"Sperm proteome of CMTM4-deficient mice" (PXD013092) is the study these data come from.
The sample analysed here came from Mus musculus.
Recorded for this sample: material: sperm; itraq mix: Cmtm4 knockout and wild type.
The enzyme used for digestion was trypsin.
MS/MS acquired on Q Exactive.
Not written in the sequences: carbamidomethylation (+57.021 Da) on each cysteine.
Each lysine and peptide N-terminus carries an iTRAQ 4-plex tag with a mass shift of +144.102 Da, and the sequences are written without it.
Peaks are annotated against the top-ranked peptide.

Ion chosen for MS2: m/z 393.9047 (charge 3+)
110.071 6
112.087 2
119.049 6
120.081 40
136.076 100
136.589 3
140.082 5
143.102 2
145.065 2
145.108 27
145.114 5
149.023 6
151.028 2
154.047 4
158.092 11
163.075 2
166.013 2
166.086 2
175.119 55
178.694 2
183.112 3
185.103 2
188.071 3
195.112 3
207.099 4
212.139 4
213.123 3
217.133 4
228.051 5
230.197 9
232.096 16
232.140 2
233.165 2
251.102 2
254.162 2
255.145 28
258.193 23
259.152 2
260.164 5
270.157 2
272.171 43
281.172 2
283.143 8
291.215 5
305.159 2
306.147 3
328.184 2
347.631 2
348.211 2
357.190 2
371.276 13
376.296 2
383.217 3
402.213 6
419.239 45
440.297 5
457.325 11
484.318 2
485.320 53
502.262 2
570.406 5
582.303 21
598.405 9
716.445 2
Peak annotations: {"175.119": "y1 +R", "272.171": "y2 +P", "136.589": "y2++", "419.239": "y3 +F", "582.303": "y4 +Y", "258.193": "b1 +I", "371.276": "b2 +L", "485.320": "b3 +N", "598.405": "b4 +L", "158.092": "y1-NH3", "254.162": "y2-H2O", "255.145": "y2-NH3", "402.213": "y3-NH3", "283.143": "y4-NH3++", "230.197": "a1", "457.325": "a3", "570.406": "a4", "112.087": "imm(R-NH3)", "120.081": "imm(F)", "136.076": "imm(Y)", "145.108": "intact tag"}
Peptide: ILNLYFPR (confidence 0.99)
Modified residues: only the fixed ones
Elemental formula: C55[13C]3H90N13[15N]O12
Calculated mass: 1178.6934 Da
From protein: Metaxin-1 (Mtx1, P47802)
Taxon: Mus musculus
Specificity: one end was not made by the enzyme
Order not shown by the fragments: none